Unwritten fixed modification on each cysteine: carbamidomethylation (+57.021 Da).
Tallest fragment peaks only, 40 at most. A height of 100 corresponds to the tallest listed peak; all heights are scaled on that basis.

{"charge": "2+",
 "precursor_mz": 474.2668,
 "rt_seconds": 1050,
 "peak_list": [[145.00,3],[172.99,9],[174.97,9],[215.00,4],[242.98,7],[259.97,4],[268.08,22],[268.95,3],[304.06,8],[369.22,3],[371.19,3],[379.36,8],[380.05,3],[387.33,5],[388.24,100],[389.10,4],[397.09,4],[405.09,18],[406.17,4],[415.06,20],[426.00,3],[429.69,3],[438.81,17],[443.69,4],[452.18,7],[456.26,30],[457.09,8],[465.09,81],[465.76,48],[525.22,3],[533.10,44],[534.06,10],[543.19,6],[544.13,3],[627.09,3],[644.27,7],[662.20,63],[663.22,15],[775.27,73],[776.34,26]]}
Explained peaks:
mz,ion
388.24,y6++
465.09,precursor-H2O++
775.27,y6
662.20,y5
776.34,y6 13C
268.08,b3-H2O
405.09,y3
438.81,y7++
663.22,y5 13C
174.97,y1
172.99,b2
304.06,y2
543.19,b5
406.17,y3 13C
525.22,b5-H2O
145.00,a2
Proposed sequence: ATLRTTER
P(correct): 0.80
Other contenders: ATLTRTER (0.15)
The peaks leave doubt about the order of one residue pair.
Observed mass: 946.519 Da

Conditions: enzyme=trypsin. The data were collected using CID fragmentation. Fragment tolerance: 0.5 m/z.